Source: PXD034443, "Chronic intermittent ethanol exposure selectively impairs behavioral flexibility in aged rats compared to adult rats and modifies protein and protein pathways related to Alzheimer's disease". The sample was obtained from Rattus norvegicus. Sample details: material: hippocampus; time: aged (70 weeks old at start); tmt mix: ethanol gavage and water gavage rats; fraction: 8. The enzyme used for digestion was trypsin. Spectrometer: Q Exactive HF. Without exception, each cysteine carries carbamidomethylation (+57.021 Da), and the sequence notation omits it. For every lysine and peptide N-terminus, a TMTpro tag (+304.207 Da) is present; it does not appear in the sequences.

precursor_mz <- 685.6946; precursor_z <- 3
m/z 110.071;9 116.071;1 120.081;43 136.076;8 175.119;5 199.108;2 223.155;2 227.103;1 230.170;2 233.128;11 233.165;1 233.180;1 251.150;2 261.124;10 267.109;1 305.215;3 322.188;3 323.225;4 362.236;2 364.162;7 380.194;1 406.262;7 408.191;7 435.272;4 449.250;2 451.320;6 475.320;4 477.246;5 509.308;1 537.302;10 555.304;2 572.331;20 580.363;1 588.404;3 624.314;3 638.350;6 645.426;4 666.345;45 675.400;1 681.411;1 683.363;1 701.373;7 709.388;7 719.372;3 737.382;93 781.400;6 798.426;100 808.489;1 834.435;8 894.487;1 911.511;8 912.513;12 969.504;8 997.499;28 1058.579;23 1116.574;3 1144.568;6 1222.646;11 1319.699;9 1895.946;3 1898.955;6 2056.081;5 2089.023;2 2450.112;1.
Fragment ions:
mz,ion
175.12,y1
322.19,y2
435.27,y3
572.33,y4
701.37,y5
798.43,y6
911.51,y7
1058.58,y8
406.26,b1
537.30,b2
666.35,b3
737.38,b4
834.44,b5
997.50,b6
1144.57,b7
555.30,y4-NH3
683.36,y5-H2O
781.40,y6-NH3
894.49,y7-NH3
719.37,b4-H2O
509.31,a2
638.35,a3
709.39,a4
969.50,a6
1116.57,a7
199.11,internal PE-CO
223.16,internal HI-CO
227.10,internal PE
233.13,internal PY-CO
251.15,internal HI
261.12,internal PY
267.11,internal EH
364.16,internal PEH
380.19,internal EHI
408.19,internal PYF
477.25,internal LPEH
624.31,internal PEHIF
110.07,imm. H
120.08,imm. F
136.08,imm. Y
305.22,tag ion
Match: TMEAPYFLPEHIFR
Chance of being right: 99%
PTMs: only the fixed ones
Calculated monoisotopic mass: 2054.0620 Da
Error: -0.0 ppm
Cleavages seen: 13 of 13
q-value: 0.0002
Species: Rattus norvegicus
Precursor neutral mass: 2054.062 Da